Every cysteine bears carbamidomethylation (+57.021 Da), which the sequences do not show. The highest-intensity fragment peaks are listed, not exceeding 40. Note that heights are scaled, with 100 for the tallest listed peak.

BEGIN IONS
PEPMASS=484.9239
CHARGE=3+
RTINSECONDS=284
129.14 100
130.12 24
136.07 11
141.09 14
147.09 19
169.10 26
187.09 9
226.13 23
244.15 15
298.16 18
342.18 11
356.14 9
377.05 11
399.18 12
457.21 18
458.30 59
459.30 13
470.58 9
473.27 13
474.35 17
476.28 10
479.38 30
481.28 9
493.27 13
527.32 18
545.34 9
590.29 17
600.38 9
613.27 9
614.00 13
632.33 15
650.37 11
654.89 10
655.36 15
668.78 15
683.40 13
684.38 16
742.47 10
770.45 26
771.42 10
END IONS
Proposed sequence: QRIENEPKPGER (low, 60%)
Labelled peaks:
342.18 → y6 2+
458.30 → y4
459.30 → y4 13C
527.32 → b4
683.40 → y6
770.45 → b6
771.42 → b6 13C

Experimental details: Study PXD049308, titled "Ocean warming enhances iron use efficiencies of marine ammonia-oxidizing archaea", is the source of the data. The sample originates from Nitrosopumilus maritimus SCM1. The sample: strain: SCM1; material: whole cells; medium: trace metal clean medium with 1 mM ammonia. Proteolytic enzyme: trypsin. The data come from Orbitrap Fusion. The fragment scans are low resolution (about ±0.5 m/z).